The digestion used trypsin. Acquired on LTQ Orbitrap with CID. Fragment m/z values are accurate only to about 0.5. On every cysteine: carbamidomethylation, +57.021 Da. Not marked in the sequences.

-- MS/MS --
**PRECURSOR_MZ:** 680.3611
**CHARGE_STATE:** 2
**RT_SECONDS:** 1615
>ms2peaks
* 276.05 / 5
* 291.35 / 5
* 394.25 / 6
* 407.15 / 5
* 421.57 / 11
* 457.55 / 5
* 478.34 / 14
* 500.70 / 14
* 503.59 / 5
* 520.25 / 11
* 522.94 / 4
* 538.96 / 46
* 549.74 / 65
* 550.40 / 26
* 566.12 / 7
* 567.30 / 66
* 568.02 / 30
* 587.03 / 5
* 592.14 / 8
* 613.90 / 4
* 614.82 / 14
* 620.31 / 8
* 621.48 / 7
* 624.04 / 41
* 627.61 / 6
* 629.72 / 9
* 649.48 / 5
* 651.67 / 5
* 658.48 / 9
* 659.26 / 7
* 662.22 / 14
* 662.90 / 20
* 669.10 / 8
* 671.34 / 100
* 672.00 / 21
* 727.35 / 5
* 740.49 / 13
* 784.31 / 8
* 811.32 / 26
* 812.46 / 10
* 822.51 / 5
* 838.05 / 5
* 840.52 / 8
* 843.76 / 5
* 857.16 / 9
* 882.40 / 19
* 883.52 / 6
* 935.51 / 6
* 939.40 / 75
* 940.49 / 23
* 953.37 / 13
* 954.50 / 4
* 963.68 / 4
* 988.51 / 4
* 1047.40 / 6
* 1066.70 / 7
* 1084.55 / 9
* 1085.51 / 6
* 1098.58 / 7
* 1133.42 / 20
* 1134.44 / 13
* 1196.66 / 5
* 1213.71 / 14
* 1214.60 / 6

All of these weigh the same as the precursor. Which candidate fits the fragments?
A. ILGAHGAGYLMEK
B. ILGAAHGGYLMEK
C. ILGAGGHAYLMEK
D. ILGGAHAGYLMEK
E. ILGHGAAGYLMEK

Candidate E. Number of matched b and y ions: 16 for A, 14 for B, 12 for C, 15 for D and 19 for E.

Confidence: 0.99
Peaks accounted for:
  276.05 y2
  407.15 y3
  520.25 y4
  740.49 y6
  811.32 y7
  882.40 y8
  939.40 y9
  538.96 y10++
  1133.42 y11
  567.30 y11++
  624.04 y12++
  478.34 b5
  620.31 b7
  840.52 b9
  953.37 b10
  1084.55 b11
  1213.71 b12
  614.82 y12-H2O++
  822.51 b9-H2O
  935.51 b10-H2O
  1066.70 b11-H2O
  671.34 precursor-H2O++
  812.46 y7 iso1
  883.52 y8 iso1
  940.49 y9 iso1
  954.50 b10 iso1
  1085.51 b11 iso1
  1134.44 y11 iso1
  1214.60 b12 iso1